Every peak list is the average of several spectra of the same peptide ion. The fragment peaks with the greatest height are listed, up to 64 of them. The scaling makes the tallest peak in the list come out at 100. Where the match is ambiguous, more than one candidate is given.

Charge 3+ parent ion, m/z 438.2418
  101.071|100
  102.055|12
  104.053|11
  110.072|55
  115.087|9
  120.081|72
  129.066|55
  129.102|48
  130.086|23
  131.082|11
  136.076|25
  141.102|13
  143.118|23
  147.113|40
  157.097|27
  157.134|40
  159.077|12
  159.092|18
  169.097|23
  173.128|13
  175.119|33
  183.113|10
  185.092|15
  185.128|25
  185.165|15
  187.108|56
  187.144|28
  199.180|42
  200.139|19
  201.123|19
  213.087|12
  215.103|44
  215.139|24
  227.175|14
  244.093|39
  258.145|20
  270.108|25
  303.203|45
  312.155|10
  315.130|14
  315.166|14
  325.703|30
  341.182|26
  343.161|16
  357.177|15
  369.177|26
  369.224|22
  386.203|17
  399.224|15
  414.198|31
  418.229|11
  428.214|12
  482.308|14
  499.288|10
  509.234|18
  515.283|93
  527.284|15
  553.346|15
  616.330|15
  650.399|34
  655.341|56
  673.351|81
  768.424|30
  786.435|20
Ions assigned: a2 at 101.071 | y5 at 515.283 | y7 at 673.351 | y7-H2O at 655.341 | b2 at 129.066 | y1-H2O at 129.102 | y3 at 303.203 | y1 at 147.113 | b3 at 244.093 | b5 at 414.198 | y8-H2O at 768.424 | PDGV internal at 369.177 | PDG internal at 270.108 | y1-NH3 at 130.086 | y5++ at 258.145 | y8 at 786.435 | a5 at 386.203 | b4 at 343.161 | b6 at 527.284 | ADVA internal at 357.177 | y6 at 616.330 | DVAL internal at 399.224 | a4 at 315.166 | y4 at 418.229 | a6 at 499.288
Top candidate: GADVALIGTPDGVK (very high, 99%)
Modifications: none | Bond coverage: 11 of 13 | Residues whose order the peaks leave open: G1-A2, G12-V13

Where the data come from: Material from Escherichia coli was analysed. Fragmentation was done with HCD.